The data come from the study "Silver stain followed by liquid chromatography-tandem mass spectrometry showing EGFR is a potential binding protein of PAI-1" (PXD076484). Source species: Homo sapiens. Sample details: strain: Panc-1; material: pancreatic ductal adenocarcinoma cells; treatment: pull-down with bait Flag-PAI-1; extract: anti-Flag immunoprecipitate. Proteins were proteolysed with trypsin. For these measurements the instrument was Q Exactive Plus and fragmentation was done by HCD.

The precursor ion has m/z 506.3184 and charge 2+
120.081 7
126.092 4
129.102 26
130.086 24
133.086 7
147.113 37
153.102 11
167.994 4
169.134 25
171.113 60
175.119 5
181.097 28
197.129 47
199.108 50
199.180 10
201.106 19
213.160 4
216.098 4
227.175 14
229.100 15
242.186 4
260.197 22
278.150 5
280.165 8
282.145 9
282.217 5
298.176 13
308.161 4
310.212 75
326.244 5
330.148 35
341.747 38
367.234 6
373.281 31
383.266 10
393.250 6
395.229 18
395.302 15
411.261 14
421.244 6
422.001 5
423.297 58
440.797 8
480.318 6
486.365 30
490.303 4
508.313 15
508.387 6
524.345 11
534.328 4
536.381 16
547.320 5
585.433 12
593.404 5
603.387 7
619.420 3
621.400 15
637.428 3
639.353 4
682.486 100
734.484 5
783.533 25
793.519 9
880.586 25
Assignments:
147.113	y1
260.197	y2
373.281	y3
486.365	y4
585.433	y5
682.486	y6
341.747	y6++
783.533	y7
880.586	y8
440.797	y8++
229.100	b2
330.148	b3
639.353	b6
129.102	y1-H2O
130.086	y1-NH3
242.186	y2-H2O
383.266	y7-H2O++
201.106	a2
280.165	internal TPV-H2O
298.176	internal TPV
310.212	internal PVI
326.244	internal VIL
395.229	internal PTPV
411.261	internal TPVI
423.297	internal PVIL
508.313	internal PTPVI
536.381	internal PVILL
621.400	internal PTPVIL
What it could be: {"MPTPVILLK": 0.99}
Mods: none
Chemical formula: C48H86N10O11S
Calculated mass: 1010.6198 Da
Error: +2.4 ppm
Protein: T-complex protein 1 subunit eta (CCT7, Q99832)
Position in protein: 2-10
Stretches of unproven order: none